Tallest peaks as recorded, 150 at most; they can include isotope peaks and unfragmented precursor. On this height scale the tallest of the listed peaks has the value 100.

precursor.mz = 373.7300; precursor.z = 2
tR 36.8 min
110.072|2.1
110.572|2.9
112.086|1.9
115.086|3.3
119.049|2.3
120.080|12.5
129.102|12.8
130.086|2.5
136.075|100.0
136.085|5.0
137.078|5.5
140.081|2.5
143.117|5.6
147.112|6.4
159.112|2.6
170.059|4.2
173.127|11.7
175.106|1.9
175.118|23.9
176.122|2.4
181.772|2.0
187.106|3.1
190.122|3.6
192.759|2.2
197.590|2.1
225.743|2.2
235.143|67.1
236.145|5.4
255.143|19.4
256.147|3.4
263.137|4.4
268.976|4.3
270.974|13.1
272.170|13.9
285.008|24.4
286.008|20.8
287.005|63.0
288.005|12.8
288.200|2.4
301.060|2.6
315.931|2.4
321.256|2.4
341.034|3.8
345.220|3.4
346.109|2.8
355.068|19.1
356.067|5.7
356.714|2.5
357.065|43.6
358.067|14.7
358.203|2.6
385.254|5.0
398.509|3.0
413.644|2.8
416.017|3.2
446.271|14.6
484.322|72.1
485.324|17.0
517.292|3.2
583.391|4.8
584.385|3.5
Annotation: 175.118 is y1+ +R, 272.170 is y2+ +P, 385.254 is y3+ +L, 484.322 is y4+ +V, 583.391 is y5+ +V, 263.137 is b2+ +YV, 255.143 is y2-NH3+, 235.143 is a2+, 112.086 is imm(R-NH3), 136.075 is imm(Y), 137.078 is imm(Y) 13C, 176.122 is y1+ 13C, 236.145 is a2+ 13C, 256.147 is y2-NH3+ 13C, 485.324 is y4+ 13C
Possible identities:
1) YVVLPR 98%
Mods: none
Molecular formula: C36H59N9O8
Calculated mass: 745.4487 Da
Mass error: -4.3 ppm
Matched intensity: 48%
Protein's organism: Homo sapiens
Order not fixed by the main ion series: none

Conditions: In terms of species, the sample is from Homo sapiens. The digesting enzyme was trypsin. Fragmented by HCD.